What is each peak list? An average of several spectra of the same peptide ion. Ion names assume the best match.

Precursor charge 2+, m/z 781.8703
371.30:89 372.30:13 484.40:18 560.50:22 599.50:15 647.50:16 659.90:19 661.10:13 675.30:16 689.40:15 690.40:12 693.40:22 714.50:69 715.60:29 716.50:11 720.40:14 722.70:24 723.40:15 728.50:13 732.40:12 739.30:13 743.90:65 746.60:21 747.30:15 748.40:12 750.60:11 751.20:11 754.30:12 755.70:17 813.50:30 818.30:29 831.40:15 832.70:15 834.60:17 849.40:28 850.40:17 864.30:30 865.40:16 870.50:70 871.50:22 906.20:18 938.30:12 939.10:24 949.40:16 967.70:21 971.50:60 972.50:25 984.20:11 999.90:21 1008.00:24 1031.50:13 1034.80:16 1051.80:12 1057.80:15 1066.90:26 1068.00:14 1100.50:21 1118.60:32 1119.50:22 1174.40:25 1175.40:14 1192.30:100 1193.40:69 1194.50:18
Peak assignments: 371.30 [y3]; 870.50 [y8]; 714.50 [y6]; 971.50 [y9]; 1118.60 [y10]; 813.50 [y7]; 715.60 [y6 13C]; 849.40 [b8]; 972.50 [y9 13C]; 871.50 [y8 13C]; 693.40 [b6]; 1119.50 [y10 13C]; 659.90 [y12++]; 484.40 [y4]; 850.40 [b8 13C]; 675.30 [b6-H2O]; 831.40 [b8-H2O]; 599.50 [y5]; 372.30 [y3 13C]; 732.40 [b7-H2O]
Suggested sequence: DEAEFTGVDDIPVR [99%]
PTMs: none | Chemical formula: C67H103N17O26 | Calculated monoisotopic mass: 1561.7260 Da | Intensity explained: 40% | Organism: Escherichia coli | Order not shown by the fragments: D1-E2, A3-E4, P12-R14

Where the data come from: The sample material stems from Escherichia coli. Fragmentation method: CID. Fragments were measured at unit resolution, so match them within 0.5 m/z.